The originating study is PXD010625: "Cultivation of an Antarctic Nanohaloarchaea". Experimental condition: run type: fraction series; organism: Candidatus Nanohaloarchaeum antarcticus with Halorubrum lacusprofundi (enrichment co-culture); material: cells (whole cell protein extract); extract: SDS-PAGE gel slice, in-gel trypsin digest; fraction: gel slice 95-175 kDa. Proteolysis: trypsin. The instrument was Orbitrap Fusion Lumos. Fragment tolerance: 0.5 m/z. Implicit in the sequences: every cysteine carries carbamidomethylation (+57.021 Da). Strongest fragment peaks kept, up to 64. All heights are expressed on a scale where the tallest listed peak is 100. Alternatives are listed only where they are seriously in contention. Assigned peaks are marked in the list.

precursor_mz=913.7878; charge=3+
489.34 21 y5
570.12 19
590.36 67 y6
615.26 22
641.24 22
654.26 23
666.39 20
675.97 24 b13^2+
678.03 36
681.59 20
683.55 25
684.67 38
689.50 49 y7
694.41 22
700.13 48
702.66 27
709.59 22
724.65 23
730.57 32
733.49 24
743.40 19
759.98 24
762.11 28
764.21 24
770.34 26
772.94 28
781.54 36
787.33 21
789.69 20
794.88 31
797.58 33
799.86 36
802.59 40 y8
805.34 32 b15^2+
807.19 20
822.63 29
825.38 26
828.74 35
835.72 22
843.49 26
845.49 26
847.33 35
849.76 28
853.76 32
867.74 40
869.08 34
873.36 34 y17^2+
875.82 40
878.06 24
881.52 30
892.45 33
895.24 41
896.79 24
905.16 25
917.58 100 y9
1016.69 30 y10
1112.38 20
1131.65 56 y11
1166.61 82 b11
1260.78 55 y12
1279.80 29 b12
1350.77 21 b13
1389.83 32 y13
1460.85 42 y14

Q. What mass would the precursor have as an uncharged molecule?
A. Using (m/z − 1.00728) × 3, the mass is 2738.342 Da.

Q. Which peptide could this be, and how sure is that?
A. ITGVETTYEGDIAEEDVDLVTASALK (0.99)

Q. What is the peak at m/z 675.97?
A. The identity of the m/z 675.97 peak is b13^2+: the first 13 residues (ITGVETTYEGDIA), charge 2+.

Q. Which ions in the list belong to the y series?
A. y5, y6, y7, y8, y9, y10, y11, y12, y13, y14 and y17.

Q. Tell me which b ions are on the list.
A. b11, b12, b13 and b15.

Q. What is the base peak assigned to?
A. At m/z 917.58: y9, corresponding to the last 9 residues (DLVTASALK), charge 1+.